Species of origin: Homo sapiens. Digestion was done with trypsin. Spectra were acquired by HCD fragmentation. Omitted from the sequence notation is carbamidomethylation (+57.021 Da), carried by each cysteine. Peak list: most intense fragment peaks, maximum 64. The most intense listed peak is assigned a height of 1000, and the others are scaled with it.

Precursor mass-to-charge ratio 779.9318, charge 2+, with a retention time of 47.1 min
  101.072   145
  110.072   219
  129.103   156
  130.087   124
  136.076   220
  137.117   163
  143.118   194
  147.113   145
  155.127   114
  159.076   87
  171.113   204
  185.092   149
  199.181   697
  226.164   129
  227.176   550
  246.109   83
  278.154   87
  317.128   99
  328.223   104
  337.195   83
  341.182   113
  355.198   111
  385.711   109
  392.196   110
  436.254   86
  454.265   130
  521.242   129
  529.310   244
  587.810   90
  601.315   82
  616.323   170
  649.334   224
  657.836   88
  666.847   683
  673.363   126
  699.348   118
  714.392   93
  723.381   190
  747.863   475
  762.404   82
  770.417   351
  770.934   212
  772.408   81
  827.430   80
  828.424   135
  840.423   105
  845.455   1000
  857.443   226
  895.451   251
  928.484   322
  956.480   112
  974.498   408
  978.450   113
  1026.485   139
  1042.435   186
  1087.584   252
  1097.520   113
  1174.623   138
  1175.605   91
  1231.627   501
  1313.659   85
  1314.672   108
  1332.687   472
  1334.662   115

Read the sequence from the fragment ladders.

A precursor at m/z 779.9318 with charge 2+ means a neutral mass of 1557.849 Da.

y ladder (C-terminus first), start = water + proton (19.018):
y1 147.113: +128.095 = K
y2 278.154: +131.041 = M
y3 392.196: +114.042 = N
y4 521.242: +129.046 = E
y5 649.334: +128.092 = K
y7 845.455: +196.121 = possibly P + V (order not shown)
y8 974.498: +129.043 = E
y9 1087.584: +113.086 = L/I
y10 1174.623: +87.039 = S
y11 1231.627: +57.004 = G
y12 1332.687: +101.060 = T
Last y ion to MH+: 226.17 = a mass that would fit L/I + L/I

The b ladder begins at 1.007 (a proton) and is read from the N-terminus:
b2 227.176: +226.169 = a mass that would fit L/I + L/I
b3 328.223: +101.047 = T

These steps get as far as [gap 226.169]TGSLE[gap 196.121]KENMK, leaving the gaps open. Read L as L or I.

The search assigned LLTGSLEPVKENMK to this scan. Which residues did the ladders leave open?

226.169 = LL (calculated 226.168)
196.121 = PV (calculated 196.121)
Calculated mass 1557.844 Da; observed 1557.849 Da.

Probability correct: 0.99
Peak annotations:
ion	m/z
y1	147.113
y2	278.154
y3	392.196
y4	521.242
y5	649.334
y7	845.455
y8	974.498
y9	1087.584
y10	1174.623
y10++	587.810
y11	1231.627
y11++	616.323
y12	1332.687
y12++	666.847
y13++	723.381
b2	227.176
b3	328.223
y1-H2O	129.103
y1-NH3	130.087
y7-NH3	828.424
y8-H2O	956.480
y12-H2O	1314.672
y12-H2O++	657.836
b5-H2O	454.265
a2	199.181
internal TG	159.076
internal TGS	246.109
internal PVKENM	699.348